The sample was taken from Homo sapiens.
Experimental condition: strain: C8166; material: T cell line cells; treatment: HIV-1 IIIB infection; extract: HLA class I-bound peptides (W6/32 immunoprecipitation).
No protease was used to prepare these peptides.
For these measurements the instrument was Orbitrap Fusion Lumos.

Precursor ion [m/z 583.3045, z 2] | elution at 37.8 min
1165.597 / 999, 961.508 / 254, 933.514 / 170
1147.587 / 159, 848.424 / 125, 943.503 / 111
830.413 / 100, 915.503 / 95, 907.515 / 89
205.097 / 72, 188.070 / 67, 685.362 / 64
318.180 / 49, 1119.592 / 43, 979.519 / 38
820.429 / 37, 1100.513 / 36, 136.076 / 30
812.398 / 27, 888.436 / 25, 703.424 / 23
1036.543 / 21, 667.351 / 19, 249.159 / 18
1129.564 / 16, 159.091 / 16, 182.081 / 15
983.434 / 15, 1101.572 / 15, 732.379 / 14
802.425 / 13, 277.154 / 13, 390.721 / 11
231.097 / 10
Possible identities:
#1 EEARAKYLW [confident]
Formula: C54H80N14O15; Monoisotopic mass: 1164.5928 Da; Precursor mass error: +1.4 ppm; Intensity explained: 76%; Taxon: Homo sapiens; Order not shown by the fragments: A3-K6
Peak identities:
| m/z | ion |
|---|---|
| 205.097 | y1 |
| 318.180 | y2 |
| 907.515 | y7 |
| 685.362 | b6 |
| 848.424 | b7 |
| 961.508 | b8 |
| 667.351 | b6-18 |
| 830.413 | b7-18 |
| 943.503 | b8-18 |
| 231.097 | a2 |
| 820.429 | a7 |
| 933.514 | a8 |
| 1165.597 | precursor |
| 136.076 | Imm-Y |
| 159.091 | Imm-W |